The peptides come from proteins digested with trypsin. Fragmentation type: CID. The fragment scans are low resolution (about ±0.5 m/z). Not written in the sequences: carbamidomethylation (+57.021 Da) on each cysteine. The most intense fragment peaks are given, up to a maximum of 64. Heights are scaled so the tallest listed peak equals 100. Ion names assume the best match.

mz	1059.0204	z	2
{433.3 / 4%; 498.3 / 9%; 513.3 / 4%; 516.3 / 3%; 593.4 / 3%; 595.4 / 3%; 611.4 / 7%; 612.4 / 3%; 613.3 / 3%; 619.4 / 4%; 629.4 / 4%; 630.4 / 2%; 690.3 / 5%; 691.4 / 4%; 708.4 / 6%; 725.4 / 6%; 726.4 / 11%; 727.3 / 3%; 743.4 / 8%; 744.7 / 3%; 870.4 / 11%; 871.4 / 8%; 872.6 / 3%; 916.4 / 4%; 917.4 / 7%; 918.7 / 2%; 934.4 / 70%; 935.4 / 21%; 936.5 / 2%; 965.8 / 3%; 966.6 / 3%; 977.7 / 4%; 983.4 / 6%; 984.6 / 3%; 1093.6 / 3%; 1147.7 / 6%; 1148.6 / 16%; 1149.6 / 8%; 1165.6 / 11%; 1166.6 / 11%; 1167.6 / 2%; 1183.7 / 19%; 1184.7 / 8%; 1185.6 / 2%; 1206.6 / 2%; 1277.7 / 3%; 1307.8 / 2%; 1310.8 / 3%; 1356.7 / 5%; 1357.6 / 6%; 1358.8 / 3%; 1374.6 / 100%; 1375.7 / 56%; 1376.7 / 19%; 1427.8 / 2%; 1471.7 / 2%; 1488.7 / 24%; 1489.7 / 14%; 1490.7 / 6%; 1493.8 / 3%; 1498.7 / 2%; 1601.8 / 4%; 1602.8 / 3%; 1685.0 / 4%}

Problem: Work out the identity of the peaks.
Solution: 433.3 (y4), 619.4 (y5), 690.3 (y6), 934.4 (y8), 1148.6 (y10), 1277.7 (y11), 1374.6 (y12), 1488.7 (y13), 1601.8 (y14), 516.3 (b5), 629.4 (b6), 743.4 (b7), 1183.7 (b11), 1427.8 (b13), 1498.7 (b14), 1685.0 (b15), 916.4 (y8-H2O), 917.4 (y8-NH3), 1356.7 (y12-H2O), 1357.6 (y12-NH3), 1471.7 (y13-NH3), 498.3 (b5-H2O), 611.4 (b6-H2O), 725.4 (b7-H2O), 726.4 (b7-NH3), 1165.6 (b11-H2O), 727.3 (b7-NH3 iso1), 935.4 (y8 iso1), 1149.6 (y10 iso1), 1184.7 (b11 iso1), 1358.8 (y12-NH3 iso1), 1375.7 (y12 iso1), 1489.7 (y13 iso1), 1602.8 (y14 iso1)

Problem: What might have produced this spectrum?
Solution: SVSELLNPETLPM[+15.9949]AWDNGK
Assignment confidence: near certain, 99%

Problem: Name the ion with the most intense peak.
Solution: The ion at m/z 1374.6 is y12, corresponding to the last 12 residues (PETLPMAWDNGK), charge 1+.

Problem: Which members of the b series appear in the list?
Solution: b5, b6, b7, b11, b13, b14 and b15.

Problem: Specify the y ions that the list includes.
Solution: y4, y5, y6, y8, y10, y11, y12, y13 and y14.